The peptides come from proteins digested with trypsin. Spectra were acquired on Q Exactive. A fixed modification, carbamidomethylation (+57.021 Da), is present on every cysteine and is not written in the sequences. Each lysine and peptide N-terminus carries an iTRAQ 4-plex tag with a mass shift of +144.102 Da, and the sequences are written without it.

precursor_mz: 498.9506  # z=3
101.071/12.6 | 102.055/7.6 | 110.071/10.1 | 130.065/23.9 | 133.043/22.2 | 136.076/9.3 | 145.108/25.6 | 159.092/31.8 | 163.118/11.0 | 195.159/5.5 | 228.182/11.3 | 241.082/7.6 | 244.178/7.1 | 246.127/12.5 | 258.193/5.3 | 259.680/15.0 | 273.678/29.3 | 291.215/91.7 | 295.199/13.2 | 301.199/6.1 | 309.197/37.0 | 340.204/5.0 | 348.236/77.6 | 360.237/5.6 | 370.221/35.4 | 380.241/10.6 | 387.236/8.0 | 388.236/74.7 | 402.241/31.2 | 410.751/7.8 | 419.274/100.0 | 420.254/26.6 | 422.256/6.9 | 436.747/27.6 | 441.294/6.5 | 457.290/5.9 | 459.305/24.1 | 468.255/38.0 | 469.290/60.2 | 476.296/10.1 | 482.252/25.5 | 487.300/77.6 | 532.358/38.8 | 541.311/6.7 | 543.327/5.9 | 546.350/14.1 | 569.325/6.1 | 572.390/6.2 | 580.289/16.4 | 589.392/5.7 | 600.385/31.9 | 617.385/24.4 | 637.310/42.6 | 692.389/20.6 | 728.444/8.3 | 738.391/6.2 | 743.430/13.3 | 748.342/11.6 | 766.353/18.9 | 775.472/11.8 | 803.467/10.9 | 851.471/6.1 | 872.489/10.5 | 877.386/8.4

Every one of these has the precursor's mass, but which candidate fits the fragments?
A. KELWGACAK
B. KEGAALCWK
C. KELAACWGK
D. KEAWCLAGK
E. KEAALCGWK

It's D: KEAWCLAGK. Count the b and y ions that match: 3 for A, 3 for B, 4 for C, 12 for D and 5 for E.

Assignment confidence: 0.99
Matched peaks:
102.055  immonium E
133.043  immonium C(cam)
145.108  intact tag
159.092  immonium W
273.678  b2++
291.215  y1+
309.197  b3++
348.236  y2+
402.241  b4++
419.274  y3+
482.252  b5++
532.358  y4+
546.350  b2+
589.392  a3+
617.385  b3+
692.389  y5+
775.472  a4+
803.467  b4+